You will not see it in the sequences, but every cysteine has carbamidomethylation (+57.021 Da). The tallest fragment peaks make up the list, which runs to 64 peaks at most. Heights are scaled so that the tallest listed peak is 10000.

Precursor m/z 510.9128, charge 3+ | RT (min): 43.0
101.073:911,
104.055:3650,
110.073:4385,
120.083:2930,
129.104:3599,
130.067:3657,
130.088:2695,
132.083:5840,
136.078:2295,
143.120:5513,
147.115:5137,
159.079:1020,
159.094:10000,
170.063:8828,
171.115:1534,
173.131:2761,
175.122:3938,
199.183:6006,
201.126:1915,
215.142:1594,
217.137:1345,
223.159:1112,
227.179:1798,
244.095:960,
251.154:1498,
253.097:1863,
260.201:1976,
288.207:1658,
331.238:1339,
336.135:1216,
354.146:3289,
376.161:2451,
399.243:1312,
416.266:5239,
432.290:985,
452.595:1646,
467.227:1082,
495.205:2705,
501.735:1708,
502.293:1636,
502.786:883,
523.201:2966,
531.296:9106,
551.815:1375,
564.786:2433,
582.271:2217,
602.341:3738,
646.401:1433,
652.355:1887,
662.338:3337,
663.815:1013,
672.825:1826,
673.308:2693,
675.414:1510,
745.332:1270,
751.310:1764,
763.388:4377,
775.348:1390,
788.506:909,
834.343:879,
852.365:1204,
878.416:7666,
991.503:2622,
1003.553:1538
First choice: WTDHIDTMDQLR
Match confidence: 0.99
Lower-ranked matches: none
Modified residues: none | Chemical formula: C65H99N19O22S | Theoretical neutral mass: 1529.6933 Da | Precursor mass error: +15.2 ppm | Intensity explained: 39% | Bonds covered: 10 of 11 | Neutral mass: 1529.717 Da | Order taken from the database: T2-D3
Explained peaks:
175.122,y1
288.207,y2
416.266,y3
531.296,y4
662.338,y5
763.388,y6
878.416,y7
991.503,y8
564.786,y9++
672.825,y11++
399.243,y3-NH3
663.815,y11-H2O++
336.135,int TDH-H2O
354.146,int TDH
101.073,Q immonium
104.055,M immonium
110.073,H immonium
159.094,W immonium

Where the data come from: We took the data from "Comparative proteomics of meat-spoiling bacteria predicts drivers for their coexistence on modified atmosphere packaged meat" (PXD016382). The sample: material: bacterial cells; medium: meat simulation medium; time: exponential growth phase. Digestion of the proteins employed trypsin. Acquisition details: instrument Q Exactive HF-X, fragmentation HCD.